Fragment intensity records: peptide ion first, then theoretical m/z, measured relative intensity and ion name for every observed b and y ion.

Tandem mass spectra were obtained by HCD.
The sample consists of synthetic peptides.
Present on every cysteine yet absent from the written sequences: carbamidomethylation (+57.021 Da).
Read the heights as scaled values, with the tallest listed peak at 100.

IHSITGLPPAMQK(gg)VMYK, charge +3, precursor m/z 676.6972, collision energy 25
* 653.836 100 = y10^2+
* 722.420 65 = b7
* 1209.612 19 = y9
* 609.336 17 = b6
* 251.150 14 = b2
* 410.240 10 = b8^2+
* 147.113 9 = y1
* 782.423 9 = y5
* 1041.522 9 = y7
* 1306.665 9 = y10
* 310.176 8 = y2
* 910.482 8 = y6
* 1112.559 8 = y8
* 441.217 6 = y3
* 540.285 6 = y4
* 605.310 6 = y9^2+
* 889.471 6 = y15^2+
* 521.265 4 = y7^2+
* 789.413 4 = y13^2+
* 338.182 3 = b3
* 458.766 3 = b9^2+
* 494.285 3 = b10^2+
* 552.314 3 = b5
* 987.562 3 = b10
* 361.713 1 = b7^2+
* 451.266 1 = b4

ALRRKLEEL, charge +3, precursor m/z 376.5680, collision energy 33
* 434.280 100 = b7^2+
* 498.801 89 = b8^2+
* 132.102 63 = y1
* 313.216 27 = b5^2+
* 497.331 17 = b4
* 369.758 11 = b6^2+
* 249.169 8 = b4^2+
* 185.128 5 = b2
* 341.230 5 = b3

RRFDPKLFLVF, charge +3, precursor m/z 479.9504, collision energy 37
* 288.156 100 = b4^2+
* 575.305 45 = b4
* 166.086 27 = y1
* 587.348 24 = b9^2+
* 530.806 22 = b8^2+
* 457.272 12 = b7^2+
* 400.730 8 = b6^2+
* 265.155 7 = y2
* 313.210 5 = b2
* 378.239 4 = y3
* 672.358 4 = b5
* 636.882 3 = b10^2+
* 157.108 2 = b2^2+
* 460.278 2 = b3

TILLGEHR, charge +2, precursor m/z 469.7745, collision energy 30
* 724.410 100 = y6
* 498.242 53 = y4
* 611.326 53 = y5
* 215.139 50 = b2
* 312.178 18 = y2
* 328.223 16 = b3
* 362.709 13 = y6^2+
* 175.119 10 = y1
* 306.167 4 = y5^2+
* 441.220 3 = y3
* 419.251 2 = y7^2+

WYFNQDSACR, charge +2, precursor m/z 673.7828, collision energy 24
* 997.416 100 = y8
* 850.347 42 = y7
* 350.150 39 = b2
* 608.246 23 = y5
* 1160.479 19 = y9
* 493.219 15 = y4
* 736.304 15 = y6
* 499.211 11 = y8^2+
* 497.218 9 = b3
* 580.743 8 = y9^2+
* 335.150 5 = y2
* 406.187 5 = y3
* 611.261 4 = b4
* 175.119 3 = y1
* 739.320 3 = b5
* 854.347 2 = b6
* 425.677 1 = y7^2+
* 1172.447 1 = b9

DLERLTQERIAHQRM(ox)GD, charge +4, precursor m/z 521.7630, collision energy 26
* 619.311 100 = y15^3+
* 493.251 80 = b8^2+
* 663.362 60 = b11^2+
* 488.264 40 = b12^3+
* 622.261 40 = y5
* 731.892 20 = b12^2+